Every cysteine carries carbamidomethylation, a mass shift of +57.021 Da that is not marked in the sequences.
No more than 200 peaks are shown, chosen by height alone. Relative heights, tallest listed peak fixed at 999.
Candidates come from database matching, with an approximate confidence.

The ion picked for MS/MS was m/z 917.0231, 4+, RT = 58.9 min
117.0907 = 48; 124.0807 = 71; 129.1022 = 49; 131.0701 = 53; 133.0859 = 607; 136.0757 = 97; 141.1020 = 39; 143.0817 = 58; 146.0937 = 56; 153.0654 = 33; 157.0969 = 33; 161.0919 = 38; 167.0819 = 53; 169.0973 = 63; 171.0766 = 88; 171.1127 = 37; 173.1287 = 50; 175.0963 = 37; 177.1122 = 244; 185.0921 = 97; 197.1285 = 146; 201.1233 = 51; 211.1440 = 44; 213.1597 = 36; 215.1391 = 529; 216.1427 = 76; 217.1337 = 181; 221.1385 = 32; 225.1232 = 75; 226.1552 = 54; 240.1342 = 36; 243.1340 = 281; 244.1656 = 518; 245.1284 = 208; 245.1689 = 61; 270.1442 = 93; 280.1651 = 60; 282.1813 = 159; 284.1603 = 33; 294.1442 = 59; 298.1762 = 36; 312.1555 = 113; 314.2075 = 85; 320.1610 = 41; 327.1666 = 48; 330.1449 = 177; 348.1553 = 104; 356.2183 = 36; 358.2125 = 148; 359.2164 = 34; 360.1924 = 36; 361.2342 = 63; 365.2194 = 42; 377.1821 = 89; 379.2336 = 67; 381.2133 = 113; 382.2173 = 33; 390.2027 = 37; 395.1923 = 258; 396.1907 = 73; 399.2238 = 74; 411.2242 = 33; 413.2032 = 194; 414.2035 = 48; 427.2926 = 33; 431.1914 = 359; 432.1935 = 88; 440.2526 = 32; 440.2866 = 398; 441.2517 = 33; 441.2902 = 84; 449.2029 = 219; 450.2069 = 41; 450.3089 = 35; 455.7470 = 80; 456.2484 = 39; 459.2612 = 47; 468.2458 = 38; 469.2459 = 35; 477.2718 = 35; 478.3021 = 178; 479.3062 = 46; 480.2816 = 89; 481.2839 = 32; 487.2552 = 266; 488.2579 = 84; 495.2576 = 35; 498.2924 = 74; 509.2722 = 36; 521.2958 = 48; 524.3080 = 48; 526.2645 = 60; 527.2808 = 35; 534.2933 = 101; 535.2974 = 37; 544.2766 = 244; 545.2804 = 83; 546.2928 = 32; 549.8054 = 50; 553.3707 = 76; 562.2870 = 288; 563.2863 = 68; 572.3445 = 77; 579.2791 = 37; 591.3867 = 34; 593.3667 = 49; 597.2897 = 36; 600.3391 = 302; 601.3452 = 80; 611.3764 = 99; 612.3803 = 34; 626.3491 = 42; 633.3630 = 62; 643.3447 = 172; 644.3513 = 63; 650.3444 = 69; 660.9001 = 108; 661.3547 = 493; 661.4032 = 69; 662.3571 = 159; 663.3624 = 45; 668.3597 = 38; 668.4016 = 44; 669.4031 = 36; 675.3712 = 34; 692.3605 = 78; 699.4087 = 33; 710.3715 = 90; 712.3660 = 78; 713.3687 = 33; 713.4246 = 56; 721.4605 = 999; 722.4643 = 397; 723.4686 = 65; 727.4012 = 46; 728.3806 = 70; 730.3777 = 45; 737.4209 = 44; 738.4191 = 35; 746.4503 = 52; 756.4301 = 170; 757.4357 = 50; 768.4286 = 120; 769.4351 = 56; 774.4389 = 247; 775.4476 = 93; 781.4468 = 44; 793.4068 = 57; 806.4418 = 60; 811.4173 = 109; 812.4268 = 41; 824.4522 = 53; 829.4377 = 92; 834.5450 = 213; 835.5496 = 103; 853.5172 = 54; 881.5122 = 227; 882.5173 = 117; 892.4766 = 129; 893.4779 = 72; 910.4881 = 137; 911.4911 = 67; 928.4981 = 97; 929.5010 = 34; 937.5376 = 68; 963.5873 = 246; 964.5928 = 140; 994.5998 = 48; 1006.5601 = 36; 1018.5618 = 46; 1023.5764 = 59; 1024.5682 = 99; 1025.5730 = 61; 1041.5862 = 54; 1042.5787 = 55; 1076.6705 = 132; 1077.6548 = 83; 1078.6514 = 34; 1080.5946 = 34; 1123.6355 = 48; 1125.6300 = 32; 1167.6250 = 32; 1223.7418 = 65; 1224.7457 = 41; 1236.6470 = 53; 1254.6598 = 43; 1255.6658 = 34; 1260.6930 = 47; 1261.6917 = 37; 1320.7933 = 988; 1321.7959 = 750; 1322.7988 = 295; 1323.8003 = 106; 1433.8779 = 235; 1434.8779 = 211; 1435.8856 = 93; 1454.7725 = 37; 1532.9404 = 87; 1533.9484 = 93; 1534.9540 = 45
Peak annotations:
- y2, 244.1656
- y4, 440.2866
- y5, 553.3707
- y7, 721.4605
- y7++, 361.2342
- y8, 834.5450
- y9, 963.5873
- y10, 1076.6705
- y11, 1223.7418
- y12, 1320.7933
- y12++, 660.9001
- y13, 1433.8779
- y14, 1532.9404
- b2, 243.1340
- b7, 728.3806
- b8, 829.4377
- b9, 928.4981
- b10, 1041.5862
- y1-H2O, 129.1022
- y2-H2O, 226.1552
- b2-H2O, 225.1232
- b3-H2O, 312.1555
- b4-H2O, 413.2032
- b6-H2O, 597.2897
- b7-H2O, 710.3715
- b8-H2O, 811.4173
- b9-H2O, 910.4881
- b10-H2O, 1023.5764
- b11-H2O, 1080.5946
- b12-H2O, 1167.6250
- b13-H2O, 1254.6598
- b15-H2O, 1454.7725
- a2, 215.1391
- int. PA-CO, 141.1020
- int. PS-CO, 157.0969
- int. PS-H2O, 167.0819
- int. PA, 169.0973
- int. LG, 171.1127
- int. IS-CO, 173.1287
- int. PS, 185.0921
- int. VP, 197.1285
- int. IS, 201.1233
- int. LP, 211.1440
- int. VL, 213.1597
- int. PF-CO, 217.1337
- int. PF, 245.1284
- int. PSI-H2O, 280.1651
- int. LPA, 282.1813
- int. SVP, 284.1603
- int. PSI, 298.1762
- int. ITV, 314.2075
- int. PSY-H2O, 330.1449
- int. PSY, 348.1553
- int. LEL, 356.2183
- int. LPF, 358.2125
- int. PALP, 379.2336
- int. FLE, 390.2027
- int. ISTP, 399.2238
- int. ELPA, 411.2242
- int. ITVL, 427.2926
- int. PSYT, 449.2029
- int. YTLV, 477.2718
- int. PALPV, 478.3021
- int. PFLE, 487.2552
- int. PSITV, 498.2924
- int. PSYTL, 562.2870
- int. PFLEL, 600.3391
- int. PSITVL, 611.3764
- int. PSYTLV, 661.3547
- imm Y, 136.0757
- a2 iso1, 216.1427
- y2 iso1, 245.1689
- int. LPF iso1, 359.2164
- b4-H2O iso1, 414.2035
- y4 iso1, 441.2902
- int. PSYT iso1, 450.2069
- int. PALPV iso1, 479.3062
- int. PFLE iso1, 488.2579
- int. PSYTL iso1, 563.2863
- int. PFLEL iso1, 601.3452
- int. PSITVL iso1, 612.3803
- y12++ iso1, 661.4032
- int. PSYTLV iso1, 662.3571
- int. PSYTLV iso2, 663.3624
- y7 iso1, 722.4643
- y7 iso2, 723.4686
- b8-H2O iso1, 812.4268
- y8 iso1, 835.5496
- b9-H2O iso1, 911.4911
- b9 iso1, 929.5010
- y9 iso1, 964.5928
- y11 iso1, 1224.7457
- b13-H2O iso1, 1255.6658
- y12 iso1, 1321.7959
- y12 iso2, 1322.7988
- y12 iso3, 1323.8003
- y13 iso1, 1434.8779
- y13 iso2, 1435.8856
- y14 iso1, 1533.9484
- y14 iso2, 1534.9540
Leading candidate: EISTPSITVLGSSISVPSYTLVLPFLELPALPVPK 0.90
Modified residues: none
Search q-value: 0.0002
Observed mass: 3664.063 Da

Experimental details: Protease for the digest: trypsin. The instrument in this experiment was Q Exactive.